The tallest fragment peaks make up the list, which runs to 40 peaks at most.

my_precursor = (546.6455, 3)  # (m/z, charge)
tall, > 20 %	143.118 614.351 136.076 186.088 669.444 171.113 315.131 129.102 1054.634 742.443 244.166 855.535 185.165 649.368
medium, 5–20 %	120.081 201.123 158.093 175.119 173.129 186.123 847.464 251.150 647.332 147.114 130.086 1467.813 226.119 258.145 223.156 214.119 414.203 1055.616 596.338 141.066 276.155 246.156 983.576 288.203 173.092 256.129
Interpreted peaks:
147.114: y1
276.155: y2
614.351: y5
742.443: y6
855.535: y7
983.576: y8
1054.634: y9
1467.813: y13
171.113: b2
129.102: y1-18
130.086: y1-17
258.145: y2-18
596.338: y5-18
143.118: a2
158.093: int(NA-28)
186.088: int(NA)
186.123: int(VN-28)
214.119: int(VN)
226.119: int(PQ)
315.131: int(NAE)
Best match: AVNAEVAQLKPQIEK
Estimated probability: 99%
Close rivals: none
Formula: C72H124N20O23
Monoisotopic mass: 1636.9148 Da
Precursor mass error: -0.1 ppm
Share of listed intensity explained: 60%
From protein: EF hand domain-containing protein (BJF96_g4904, A0A2J8FRU8)
Residues: 642-656
Precursor neutral mass: 1636.915 Da

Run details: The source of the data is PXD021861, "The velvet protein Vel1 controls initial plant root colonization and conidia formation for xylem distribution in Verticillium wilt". Organism: Verticillium dahliae JR2. Experimental condition: strain: JR2; material: mycelium; medium: potato dextrose medium; time: 72 h growth; extract: GFP-Trap affinity pull-down. Proteins were digested with trypsin. Recorded on Q Exactive HF. Fragment peaks have been charge-reduced to 1+ wherever their charge could be determined.